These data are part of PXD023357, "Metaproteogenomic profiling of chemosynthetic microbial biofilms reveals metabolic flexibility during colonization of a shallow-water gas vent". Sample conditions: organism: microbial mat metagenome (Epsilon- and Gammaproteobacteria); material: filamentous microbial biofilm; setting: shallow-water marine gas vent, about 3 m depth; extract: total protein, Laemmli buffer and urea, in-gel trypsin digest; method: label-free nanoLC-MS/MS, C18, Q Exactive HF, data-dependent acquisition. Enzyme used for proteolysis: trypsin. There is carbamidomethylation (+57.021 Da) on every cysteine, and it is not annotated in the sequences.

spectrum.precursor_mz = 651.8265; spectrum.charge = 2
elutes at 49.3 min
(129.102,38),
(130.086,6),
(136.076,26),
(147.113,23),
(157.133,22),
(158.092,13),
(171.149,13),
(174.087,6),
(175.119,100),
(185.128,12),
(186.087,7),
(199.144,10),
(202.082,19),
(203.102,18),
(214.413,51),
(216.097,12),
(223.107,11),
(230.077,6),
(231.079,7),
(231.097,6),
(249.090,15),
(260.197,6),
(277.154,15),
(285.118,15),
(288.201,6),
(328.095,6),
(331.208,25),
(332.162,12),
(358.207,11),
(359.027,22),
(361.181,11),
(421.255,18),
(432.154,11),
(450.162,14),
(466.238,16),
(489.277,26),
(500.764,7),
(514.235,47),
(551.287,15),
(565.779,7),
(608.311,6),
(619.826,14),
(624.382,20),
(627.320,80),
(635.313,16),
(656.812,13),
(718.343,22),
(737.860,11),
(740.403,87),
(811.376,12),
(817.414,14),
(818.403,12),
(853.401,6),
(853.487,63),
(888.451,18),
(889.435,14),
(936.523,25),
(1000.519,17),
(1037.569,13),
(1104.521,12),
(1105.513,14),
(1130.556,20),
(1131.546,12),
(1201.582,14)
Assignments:
175.119,y1
514.235,y4
627.320,y5
740.403,y6
853.487,y7
1000.519,y8
500.764,y8^2
551.287,y9^2
202.082,b2
450.162,b4
158.092,y1-17
936.523,y8-64
1037.569,y9-64
285.118,b3-18
432.154,b4-18
174.087,a2
619.826,parent-64^2
Best hit: NSTM(+15.99)IIISHDR
Probability: 0.99
Calculated monoisotopic mass: 1301.6398 Da; Precursor mass error: -1.0 ppm; Intensity explained: 44%; Backbone bonds with an ion: 7 of 10; Measured neutral mass: 1301.638 Da